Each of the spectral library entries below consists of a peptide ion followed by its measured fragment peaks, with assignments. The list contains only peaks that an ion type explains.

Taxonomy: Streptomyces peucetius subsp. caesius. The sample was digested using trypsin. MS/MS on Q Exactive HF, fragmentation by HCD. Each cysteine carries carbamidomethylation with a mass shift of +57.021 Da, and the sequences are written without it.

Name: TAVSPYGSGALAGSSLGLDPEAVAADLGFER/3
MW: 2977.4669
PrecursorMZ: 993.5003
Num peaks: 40
213.087 43 DP internal
227.103 318 PE internal
258.144 46 AVS internal
272.161 133 b3
286.141 55 GLD internal
298.140 371 PEA internal
304.162 47 y2
326.171 41 LDP internal
341.182 55 b4-H2O
342.131 86 DPE internal
357.177 44 VAAD internal
359.193 121 b4
397.208 112 PEAV internal
399.223 63 LGLD internal
413.166 81 DPEA internal
451.230 78 y3
455.213 73 LDPE internal
468.245 49 PEAVA internal
508.252 245 y4
533.233 47 PYGSGA internal
619.309 41 b6
621.337 556 y5
637.822 143 y12(2+)
736.364 253 y6
807.399 361 y7
861.414 43 y8-NH3
873.408 48 b10-H2O
878.437 719 y8
891.426 90 b10
977.506 374 y9
986.495 62 b11-H2O
1004.515 91 b11
1048.542 281 y10
1057.527 48 b12-H2O
1075.543 99 b12
1177.585 93 y11
1274.640 999 y12
1288.623 61 b15-H2O
1389.667 264 y13
1559.777 120 y15
Confidence: 0.99